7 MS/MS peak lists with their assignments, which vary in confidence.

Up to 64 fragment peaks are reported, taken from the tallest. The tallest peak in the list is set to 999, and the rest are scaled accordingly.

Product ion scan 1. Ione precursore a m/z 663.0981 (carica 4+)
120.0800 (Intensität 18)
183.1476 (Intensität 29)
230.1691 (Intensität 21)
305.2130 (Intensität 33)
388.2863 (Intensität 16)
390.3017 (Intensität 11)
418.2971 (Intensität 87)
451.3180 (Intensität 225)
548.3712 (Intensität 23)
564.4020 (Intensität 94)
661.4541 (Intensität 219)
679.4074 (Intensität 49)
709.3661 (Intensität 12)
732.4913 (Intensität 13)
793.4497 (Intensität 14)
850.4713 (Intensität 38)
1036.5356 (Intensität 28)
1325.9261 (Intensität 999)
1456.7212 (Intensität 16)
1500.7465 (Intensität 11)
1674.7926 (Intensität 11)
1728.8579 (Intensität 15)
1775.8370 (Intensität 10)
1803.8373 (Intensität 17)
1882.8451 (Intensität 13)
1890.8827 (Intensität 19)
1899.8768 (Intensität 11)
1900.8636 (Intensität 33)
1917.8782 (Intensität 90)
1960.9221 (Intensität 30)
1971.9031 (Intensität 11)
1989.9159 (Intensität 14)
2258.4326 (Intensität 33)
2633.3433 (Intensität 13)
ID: [TMTpro]-IFNNGADLSGITEENAPLK[TMTpro] with a calcium ion in place of two protons (+37.947 Da) (unlocalised) (confidence 90%)
Observed mass: 2648.363 Da
Peak labels: y1+ 451.3180 | y3+ 661.4541 | y2+ 564.4020 | b15+ 1917.8782 | b1+ 418.2971 | b3+ 679.4074 | b5+ 850.4713 | b15-NH3+ 1900.8636 | cleaved tag 305.2130 | b7+ 1036.5356 | F immonium 120.0800 | b14+ 1803.8373 | y13+ 1728.8579 | b4+ 793.4497 | y4+ 732.4913 | y11+ 1500.7465 | a1+ 390.3017 | b16-NH3+ 1971.9031 | b13+ 1674.7926 | b15-H2O+ 1899.8768 | a14+ 1775.8370

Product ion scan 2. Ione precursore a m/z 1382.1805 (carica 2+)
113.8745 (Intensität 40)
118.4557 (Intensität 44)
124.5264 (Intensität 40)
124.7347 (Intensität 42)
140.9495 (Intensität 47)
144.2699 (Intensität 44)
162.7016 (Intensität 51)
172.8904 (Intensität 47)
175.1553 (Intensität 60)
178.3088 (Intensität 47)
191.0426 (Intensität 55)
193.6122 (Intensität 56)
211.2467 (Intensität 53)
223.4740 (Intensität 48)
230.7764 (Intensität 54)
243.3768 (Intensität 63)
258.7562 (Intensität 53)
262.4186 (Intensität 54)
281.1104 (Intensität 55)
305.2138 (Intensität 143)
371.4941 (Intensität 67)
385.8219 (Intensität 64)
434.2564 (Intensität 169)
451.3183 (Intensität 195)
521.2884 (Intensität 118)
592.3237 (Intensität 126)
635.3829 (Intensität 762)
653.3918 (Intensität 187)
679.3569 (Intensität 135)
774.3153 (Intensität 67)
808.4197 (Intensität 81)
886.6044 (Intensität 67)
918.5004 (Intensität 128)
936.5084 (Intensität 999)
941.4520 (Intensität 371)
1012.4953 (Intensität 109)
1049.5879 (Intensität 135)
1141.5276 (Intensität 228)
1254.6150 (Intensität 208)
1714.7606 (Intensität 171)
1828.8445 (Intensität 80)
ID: [TMTpro]-ESASFDAEISEEDIPGEW[Oxidation]K[TMTpro] (confidence 70%) or something else (confidence 30%)
Observed mass: 2762.346 Da
Peak labels: y5+ 936.5084 | y2-H2O+ 635.3829 | b6+ 941.4520 | b8+ 1141.5276 | b9+ 1254.6150 | y1+ 451.3183 | y2+ 653.3918 | b13+ 1714.7606 | b1+ 434.2564 | cleaved tag 305.2138 | b4+ 679.3569 | y6+ 1049.5879 | y5-H2O+ 918.5004 | b3+ 592.3237 | b2+ 521.2884 | b7+ 1012.4953 | b5-H2O+ 808.4197

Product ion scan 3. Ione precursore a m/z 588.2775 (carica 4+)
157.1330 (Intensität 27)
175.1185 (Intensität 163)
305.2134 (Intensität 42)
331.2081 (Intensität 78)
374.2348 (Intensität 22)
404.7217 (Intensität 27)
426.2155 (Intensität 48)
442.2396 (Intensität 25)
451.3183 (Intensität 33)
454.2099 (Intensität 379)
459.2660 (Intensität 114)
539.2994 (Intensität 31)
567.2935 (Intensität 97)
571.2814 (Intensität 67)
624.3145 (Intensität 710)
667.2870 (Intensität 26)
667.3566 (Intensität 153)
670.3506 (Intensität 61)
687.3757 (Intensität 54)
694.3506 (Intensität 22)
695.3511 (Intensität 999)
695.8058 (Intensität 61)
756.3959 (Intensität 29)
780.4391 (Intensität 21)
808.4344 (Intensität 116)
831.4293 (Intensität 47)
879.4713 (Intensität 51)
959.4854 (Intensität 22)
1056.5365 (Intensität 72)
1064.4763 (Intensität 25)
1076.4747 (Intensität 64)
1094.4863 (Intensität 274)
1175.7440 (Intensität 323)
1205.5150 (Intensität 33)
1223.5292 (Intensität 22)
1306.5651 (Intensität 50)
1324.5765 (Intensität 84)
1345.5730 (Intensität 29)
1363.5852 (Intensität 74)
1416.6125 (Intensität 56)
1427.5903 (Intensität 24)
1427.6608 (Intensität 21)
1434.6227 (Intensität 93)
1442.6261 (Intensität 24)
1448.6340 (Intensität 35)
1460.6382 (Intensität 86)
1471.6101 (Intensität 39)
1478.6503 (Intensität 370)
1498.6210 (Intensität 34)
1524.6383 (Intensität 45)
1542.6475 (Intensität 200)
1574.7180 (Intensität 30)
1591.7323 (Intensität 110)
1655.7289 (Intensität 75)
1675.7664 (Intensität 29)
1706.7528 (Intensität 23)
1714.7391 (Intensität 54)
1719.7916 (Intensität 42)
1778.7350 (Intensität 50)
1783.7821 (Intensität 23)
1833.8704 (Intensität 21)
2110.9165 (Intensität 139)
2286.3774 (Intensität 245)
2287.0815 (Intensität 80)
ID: [TMTpro]-C[Methylthio]IGAIAM[Oxidation]TEPGAGSDLQGVR, carrying a calcium ion in place of two protons (+37.947 Da) at an undetermined site (confidence 40%) or something else (confidence 60%)
Observed mass: 2349.081 Da
Peak labels: b4+ 695.3511 | b3+ 624.3145 | b1+ 454.2099 | y15-CH4SO+ 1478.6503 | y15+ 1542.6475 | y1+ 175.1185 | a4+ 667.3566 | b5+ 808.4344 | y4+ 459.2660 | y16-CH4SO+ 1591.7323 | b2+ 567.2935 | y13+ 1324.5765 | y3+ 331.2081 | y16+ 1655.7289 | y11+ 1056.5365 | y6-NH3+ 670.3506 | y6+ 687.3757 | b15-CH4SO+ 1714.7391 | b6+ 879.4713 | y13-H2O+ 1306.5651 | b15+ 1778.7350 | a1+ 426.2155 | y8+ 831.4293 | y15-H2O+ 1524.6383 | cleaved tag 305.2134 | y18-CH4SO+ 1719.7916 | y14+ 1471.6101 | y12-H2O+ 1205.5150 | a2+ 539.2994 | y7-H2O+ 756.3959 | y4-NH3+ 442.2396 | y18+ 1783.7821 | y12+ 1223.5292 | y10+ 959.4854 | a5+ 780.4391

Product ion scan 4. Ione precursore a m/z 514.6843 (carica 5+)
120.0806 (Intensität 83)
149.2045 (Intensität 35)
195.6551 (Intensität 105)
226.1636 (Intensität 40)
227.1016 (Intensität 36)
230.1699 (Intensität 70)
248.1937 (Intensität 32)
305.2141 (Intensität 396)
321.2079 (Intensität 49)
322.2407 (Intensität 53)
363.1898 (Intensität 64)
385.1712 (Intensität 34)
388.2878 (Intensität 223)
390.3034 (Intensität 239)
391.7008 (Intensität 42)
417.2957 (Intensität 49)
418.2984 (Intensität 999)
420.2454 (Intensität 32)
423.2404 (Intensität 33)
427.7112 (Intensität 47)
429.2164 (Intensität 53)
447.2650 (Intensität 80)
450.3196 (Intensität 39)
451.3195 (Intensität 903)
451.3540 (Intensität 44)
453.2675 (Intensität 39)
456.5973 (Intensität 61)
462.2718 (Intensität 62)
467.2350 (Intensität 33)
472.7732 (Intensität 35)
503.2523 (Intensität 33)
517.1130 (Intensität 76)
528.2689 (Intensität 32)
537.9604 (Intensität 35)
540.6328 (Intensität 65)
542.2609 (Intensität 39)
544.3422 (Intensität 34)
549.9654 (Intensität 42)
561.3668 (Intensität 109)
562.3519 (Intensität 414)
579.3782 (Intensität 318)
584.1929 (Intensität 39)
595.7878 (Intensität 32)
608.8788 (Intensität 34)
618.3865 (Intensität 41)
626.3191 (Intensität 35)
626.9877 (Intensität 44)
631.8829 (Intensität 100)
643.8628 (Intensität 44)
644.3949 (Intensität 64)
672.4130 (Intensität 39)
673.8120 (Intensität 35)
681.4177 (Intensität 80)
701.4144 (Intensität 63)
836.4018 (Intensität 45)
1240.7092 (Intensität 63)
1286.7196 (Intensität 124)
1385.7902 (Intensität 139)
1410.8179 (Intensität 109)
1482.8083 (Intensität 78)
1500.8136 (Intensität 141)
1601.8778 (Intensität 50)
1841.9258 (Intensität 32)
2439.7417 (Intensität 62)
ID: [TMTpro]-IPEGEK[TMTpro]VDFDDIQK[TMTpro] plus an aluminium ion in place of three protons (+23.958 Da), site not determined (confidence 90%)
Observed mass: 2568.385 Da
Peak labels: b1+ 418.2984 | y1+ 451.3195 | y2-NH3+ 562.3519 | cleaved tag 305.2141 | y2+ 579.3782 | a1+ 390.3034 | b8+ 1500.8136 | b7+ 1385.7902 | b6+ 1286.7196 | y2-H2O+ 561.3668 | F immonium 120.0806 | b8-H2O+ 1482.8083 | b3+ 644.3949 | b4+ 701.4144 | b5-H2O+ 836.4018 | b6++ 643.8628 | y1++ 226.1636 | PE internal 227.1016

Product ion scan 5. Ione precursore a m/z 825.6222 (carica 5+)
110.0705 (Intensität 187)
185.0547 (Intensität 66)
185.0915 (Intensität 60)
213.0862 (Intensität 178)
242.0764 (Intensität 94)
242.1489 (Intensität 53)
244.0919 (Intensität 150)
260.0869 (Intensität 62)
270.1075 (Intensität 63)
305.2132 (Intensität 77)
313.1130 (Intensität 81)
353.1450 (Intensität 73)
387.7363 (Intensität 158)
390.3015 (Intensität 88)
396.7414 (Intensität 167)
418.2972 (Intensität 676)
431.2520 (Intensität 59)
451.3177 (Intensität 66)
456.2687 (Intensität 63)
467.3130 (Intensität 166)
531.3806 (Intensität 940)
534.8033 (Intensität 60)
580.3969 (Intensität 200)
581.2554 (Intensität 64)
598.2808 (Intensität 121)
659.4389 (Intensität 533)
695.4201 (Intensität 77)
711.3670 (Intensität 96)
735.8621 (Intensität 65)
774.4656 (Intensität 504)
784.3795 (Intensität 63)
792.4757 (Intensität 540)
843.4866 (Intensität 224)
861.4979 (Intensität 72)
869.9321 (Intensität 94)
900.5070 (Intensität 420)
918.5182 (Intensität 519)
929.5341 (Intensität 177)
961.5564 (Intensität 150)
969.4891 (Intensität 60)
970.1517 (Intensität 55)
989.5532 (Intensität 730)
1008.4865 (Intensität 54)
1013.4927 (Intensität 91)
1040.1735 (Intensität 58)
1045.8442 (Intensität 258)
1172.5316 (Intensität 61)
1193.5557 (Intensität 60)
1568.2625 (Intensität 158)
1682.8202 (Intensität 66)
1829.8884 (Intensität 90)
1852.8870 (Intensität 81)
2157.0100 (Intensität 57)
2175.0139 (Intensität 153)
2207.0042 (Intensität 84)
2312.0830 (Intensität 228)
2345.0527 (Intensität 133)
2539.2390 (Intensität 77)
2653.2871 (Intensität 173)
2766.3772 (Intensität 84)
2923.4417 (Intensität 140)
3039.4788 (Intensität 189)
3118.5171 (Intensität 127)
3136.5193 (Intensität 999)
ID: no peptide assigned
Observed mass: 4123.075 Da

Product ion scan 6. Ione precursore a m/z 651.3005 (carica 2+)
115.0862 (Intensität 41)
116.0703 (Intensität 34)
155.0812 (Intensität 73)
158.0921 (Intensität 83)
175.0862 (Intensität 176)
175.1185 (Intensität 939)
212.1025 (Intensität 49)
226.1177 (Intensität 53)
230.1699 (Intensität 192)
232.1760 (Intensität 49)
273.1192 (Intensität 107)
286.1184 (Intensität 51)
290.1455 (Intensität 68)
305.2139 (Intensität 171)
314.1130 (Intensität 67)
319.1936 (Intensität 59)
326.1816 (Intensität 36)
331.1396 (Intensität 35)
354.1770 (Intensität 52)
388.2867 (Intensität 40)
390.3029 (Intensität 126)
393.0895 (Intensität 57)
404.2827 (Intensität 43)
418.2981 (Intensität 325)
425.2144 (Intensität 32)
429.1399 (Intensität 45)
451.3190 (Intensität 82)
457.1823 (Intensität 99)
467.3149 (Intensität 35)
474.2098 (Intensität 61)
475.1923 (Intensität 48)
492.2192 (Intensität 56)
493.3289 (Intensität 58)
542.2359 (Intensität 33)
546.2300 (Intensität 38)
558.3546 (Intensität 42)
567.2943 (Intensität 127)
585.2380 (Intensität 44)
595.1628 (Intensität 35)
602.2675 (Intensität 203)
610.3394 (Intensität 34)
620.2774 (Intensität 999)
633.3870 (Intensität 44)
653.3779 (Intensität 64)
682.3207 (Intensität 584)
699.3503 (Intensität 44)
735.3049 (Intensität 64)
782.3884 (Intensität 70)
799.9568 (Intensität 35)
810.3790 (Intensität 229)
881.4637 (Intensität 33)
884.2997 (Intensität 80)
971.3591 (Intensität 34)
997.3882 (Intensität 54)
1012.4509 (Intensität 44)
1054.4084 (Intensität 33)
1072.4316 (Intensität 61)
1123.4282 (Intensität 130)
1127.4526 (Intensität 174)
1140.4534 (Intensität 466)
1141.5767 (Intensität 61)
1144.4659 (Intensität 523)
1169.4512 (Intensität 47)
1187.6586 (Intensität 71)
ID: [+304.2071]-IC[+45.9877]DQW[+15.9949]DR (confidence 40%) or something else (confidence 60%)
Observed mass: 1300.586 Da
Peak labels: y4+ 620.2774 | y1+ 175.1185 | b3+ 682.3207 | b1+ 418.2981 | b4+ 810.3790 | y4-H2O+ 602.2675 | cleaved tag 305.2139 | b2+ 567.2943 | a1+ 390.3029 | y2-NH3+ 273.1192 | y1-NH3+ 158.0921 | y6+ 884.2997 | a4+ 782.3884 | y2+ 290.1455 | y5+ 735.3049 | y3-H2O+ 474.2098 | C[+45.9877]DQ internal 393.0895 | y3+ 492.2192 | y3-NH3+ 475.1923 | b5+ 1012.4509 | C[+45.9877]DQW[+15.9949] internal 595.1628 | QW[+15.9949] internal 331.1396

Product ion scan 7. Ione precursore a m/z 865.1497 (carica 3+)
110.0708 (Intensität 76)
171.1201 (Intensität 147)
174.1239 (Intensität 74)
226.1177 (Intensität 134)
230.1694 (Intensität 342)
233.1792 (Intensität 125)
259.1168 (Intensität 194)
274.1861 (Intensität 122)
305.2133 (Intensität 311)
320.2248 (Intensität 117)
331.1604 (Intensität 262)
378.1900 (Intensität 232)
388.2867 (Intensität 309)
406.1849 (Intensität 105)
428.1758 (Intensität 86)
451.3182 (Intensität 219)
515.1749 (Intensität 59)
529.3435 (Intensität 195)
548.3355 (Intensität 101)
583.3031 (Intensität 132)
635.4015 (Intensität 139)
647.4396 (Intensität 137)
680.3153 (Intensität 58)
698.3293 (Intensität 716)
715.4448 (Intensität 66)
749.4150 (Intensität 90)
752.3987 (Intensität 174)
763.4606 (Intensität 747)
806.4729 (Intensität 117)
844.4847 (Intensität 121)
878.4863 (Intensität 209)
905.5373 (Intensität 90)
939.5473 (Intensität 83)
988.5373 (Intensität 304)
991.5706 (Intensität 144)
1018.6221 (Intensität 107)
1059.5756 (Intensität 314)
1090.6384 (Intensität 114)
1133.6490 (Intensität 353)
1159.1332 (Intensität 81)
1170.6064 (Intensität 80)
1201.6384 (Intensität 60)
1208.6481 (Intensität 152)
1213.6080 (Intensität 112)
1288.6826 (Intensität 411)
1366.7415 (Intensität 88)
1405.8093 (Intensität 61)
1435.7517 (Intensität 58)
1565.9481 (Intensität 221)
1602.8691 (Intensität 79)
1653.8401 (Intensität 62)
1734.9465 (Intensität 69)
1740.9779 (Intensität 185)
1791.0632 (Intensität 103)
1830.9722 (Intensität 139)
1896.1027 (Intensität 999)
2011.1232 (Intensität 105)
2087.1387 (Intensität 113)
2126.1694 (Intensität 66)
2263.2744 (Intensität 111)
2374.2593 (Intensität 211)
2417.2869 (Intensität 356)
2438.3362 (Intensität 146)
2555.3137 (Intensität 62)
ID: no reliable match
Observed mass: 2592.427 Da

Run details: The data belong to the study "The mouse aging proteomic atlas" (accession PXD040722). Organism: Mus musculus. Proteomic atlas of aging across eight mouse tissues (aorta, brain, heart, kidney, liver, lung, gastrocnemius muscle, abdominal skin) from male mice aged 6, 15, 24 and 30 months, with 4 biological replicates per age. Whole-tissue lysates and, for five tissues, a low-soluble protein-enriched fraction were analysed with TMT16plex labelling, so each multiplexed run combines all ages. Digestion of the proteins employed trypsin. Mass spectrometer used: Orbitrap Fusion Lumos.